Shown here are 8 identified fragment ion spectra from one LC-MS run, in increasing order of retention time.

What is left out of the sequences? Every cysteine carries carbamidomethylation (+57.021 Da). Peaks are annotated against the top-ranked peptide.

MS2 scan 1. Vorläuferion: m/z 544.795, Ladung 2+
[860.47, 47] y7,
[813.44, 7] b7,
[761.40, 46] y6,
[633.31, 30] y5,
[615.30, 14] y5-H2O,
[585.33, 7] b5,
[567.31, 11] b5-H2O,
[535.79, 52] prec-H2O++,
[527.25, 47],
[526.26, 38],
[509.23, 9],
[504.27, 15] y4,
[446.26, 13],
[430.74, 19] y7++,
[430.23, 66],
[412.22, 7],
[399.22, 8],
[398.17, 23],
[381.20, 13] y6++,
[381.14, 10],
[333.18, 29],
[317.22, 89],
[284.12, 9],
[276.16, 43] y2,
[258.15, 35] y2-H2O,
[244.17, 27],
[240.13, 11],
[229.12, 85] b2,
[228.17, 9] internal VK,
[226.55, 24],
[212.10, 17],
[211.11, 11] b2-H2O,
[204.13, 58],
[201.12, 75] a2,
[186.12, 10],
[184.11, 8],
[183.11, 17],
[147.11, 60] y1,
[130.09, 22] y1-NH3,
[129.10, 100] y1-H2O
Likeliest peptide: EVVKEVEEK
How sure: near certain, 99%
Formula: C47H81N11O18
Intensity explained: 57%
Cleavages seen: 6 of 8

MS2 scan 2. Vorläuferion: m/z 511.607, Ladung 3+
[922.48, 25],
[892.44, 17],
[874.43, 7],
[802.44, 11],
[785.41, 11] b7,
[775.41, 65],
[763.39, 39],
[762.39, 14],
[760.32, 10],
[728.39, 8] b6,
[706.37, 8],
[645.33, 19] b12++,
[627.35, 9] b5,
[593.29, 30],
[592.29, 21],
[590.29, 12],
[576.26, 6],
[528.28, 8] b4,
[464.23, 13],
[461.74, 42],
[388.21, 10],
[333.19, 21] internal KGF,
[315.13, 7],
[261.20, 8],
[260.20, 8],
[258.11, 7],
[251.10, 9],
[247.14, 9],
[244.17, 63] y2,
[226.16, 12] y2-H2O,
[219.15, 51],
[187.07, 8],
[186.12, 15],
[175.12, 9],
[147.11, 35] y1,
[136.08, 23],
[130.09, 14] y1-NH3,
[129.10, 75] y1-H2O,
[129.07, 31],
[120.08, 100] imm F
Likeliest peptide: RLEEVTGKGFGDPK
How sure: very likely, 90%
Formula: C67H109N19O22
Intensity explained: 42%
Cleavages seen: 6 of 13

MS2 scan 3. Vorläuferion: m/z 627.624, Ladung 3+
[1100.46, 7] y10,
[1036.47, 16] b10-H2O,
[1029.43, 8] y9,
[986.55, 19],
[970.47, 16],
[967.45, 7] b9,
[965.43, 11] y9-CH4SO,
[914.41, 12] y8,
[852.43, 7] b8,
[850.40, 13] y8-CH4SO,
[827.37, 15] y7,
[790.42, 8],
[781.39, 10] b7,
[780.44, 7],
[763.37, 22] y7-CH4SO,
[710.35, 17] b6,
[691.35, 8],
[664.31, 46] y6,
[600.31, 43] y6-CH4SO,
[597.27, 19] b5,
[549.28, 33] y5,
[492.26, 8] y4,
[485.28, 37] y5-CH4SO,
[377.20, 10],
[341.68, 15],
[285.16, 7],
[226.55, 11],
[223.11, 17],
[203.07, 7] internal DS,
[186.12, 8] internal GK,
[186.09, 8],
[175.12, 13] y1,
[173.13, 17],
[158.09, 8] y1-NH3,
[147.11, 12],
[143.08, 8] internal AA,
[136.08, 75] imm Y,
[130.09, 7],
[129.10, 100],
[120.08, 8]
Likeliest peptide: TGKYM(ox)IAADSYDGGLM(ox)R
How sure: near certain, 99%
Formula: C79H125N21O28S2
Intensity explained: 63%
Cleavages seen: 10 of 16

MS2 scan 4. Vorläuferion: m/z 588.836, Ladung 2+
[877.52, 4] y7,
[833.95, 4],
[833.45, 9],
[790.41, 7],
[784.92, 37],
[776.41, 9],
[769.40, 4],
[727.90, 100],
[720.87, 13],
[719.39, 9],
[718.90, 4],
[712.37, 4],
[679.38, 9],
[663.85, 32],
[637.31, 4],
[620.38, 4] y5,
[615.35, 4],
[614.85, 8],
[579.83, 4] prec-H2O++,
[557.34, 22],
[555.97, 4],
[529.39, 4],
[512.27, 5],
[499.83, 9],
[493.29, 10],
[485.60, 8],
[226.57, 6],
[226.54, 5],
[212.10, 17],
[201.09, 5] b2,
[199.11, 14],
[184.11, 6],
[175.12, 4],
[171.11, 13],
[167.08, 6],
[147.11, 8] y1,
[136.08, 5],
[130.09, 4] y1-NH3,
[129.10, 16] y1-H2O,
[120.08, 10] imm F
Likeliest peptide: EAVEKLFNVK
How sure: very likely, 90%
Formula: C54H89N13O16
Intensity explained: 12%
Cleavages seen: 4 of 9

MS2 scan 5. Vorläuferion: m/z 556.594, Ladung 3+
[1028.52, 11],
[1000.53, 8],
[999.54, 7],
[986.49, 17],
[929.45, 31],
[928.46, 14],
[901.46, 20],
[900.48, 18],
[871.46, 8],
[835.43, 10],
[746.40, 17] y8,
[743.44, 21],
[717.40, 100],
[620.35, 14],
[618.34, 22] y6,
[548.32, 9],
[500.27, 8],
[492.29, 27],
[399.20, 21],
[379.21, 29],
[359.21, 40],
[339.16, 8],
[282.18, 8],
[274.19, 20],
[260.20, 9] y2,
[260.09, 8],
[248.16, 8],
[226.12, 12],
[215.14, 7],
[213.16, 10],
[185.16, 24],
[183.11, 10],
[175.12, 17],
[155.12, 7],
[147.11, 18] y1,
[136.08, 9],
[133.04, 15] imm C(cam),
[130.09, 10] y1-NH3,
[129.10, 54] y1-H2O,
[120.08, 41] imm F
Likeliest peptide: IFHCFGCGASGDVIK
How sure: very likely, 90%
Formula: C73H110N20O21S2
Intensity explained: 25%
Cleavages seen: 4 of 14

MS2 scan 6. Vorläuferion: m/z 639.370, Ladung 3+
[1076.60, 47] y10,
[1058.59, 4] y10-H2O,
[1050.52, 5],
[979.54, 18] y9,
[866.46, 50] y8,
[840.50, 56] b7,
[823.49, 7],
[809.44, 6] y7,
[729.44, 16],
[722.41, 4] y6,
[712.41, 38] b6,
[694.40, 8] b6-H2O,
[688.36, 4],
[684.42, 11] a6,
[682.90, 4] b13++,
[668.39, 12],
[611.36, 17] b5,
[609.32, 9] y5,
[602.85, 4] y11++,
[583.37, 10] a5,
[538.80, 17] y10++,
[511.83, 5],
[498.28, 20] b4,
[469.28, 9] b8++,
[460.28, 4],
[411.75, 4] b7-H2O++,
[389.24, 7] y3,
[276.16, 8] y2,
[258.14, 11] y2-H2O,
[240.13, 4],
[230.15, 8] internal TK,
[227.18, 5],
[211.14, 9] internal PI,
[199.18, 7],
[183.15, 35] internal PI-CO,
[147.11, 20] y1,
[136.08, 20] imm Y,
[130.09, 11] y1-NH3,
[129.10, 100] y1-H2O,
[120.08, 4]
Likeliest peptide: RLNNLTKPIGSLGYLEK
How sure: near certain, 99%
Formula: C86H146N24O25
Intensity explained: 89%
Cleavages seen: 13 of 16

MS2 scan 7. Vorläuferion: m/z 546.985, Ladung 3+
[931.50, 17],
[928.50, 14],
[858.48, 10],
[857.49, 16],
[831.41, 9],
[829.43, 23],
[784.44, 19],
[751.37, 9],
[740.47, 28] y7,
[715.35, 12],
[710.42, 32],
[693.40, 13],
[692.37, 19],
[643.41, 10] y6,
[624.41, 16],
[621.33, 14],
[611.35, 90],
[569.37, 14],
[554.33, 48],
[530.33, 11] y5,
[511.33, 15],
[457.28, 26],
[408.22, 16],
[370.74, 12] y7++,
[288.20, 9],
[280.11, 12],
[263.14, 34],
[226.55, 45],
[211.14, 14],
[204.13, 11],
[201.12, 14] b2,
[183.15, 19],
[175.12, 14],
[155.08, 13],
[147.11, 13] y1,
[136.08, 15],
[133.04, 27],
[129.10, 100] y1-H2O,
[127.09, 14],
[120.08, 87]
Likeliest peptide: ISVKIDNEPLGNVIK
How sure: very likely, 90%
Formula: C73H127N19O23
Intensity explained: 20%
Cleavages seen: 5 of 14
Probable co-eluting peptide: TKAPIICFVGPPGVGK [z=3] - y2 204.13, y5 457.28, b5 511.33, y6 554.33, y7 611.35, b6 624.41, y8 710.42, b7 784.44, y9 857.49

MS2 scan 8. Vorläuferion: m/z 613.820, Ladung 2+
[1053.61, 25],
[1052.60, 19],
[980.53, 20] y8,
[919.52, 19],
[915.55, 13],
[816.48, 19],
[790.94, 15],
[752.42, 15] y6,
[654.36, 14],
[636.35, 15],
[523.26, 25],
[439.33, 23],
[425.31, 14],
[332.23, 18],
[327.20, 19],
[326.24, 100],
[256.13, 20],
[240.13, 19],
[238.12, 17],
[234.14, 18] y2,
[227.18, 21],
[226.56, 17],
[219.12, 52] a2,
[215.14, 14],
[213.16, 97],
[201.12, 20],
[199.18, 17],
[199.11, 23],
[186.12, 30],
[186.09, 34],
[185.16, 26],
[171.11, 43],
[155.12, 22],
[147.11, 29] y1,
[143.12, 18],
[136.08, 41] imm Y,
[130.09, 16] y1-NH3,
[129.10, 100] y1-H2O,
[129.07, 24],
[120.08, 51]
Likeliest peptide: M(ox)VDIYEIISK
How sure: very likely, 90%
Formula: C55H91N11O18S
Intensity explained: 26%
Cleavages seen: 4 of 9

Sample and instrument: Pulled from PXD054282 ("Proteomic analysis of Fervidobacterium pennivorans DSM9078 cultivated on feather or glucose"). This sample is of Fervidobacterium pennivorans DSM 9078 origin. The study asks which enzymes the thermophilic anaerobe Fervidobacterium pennivorans DSM 9078 uses to degrade chicken feather keratin. Cells were grown with feather or glucose as the sole carbon source, and both the cellular proteome and the exoproteome were analysed by label-free shotgun proteomics. Recorded for this sample: strain: DSM 9078; genome: CP003260. Digest: trypsin. Data acquired on Orbitrap Exploris 480.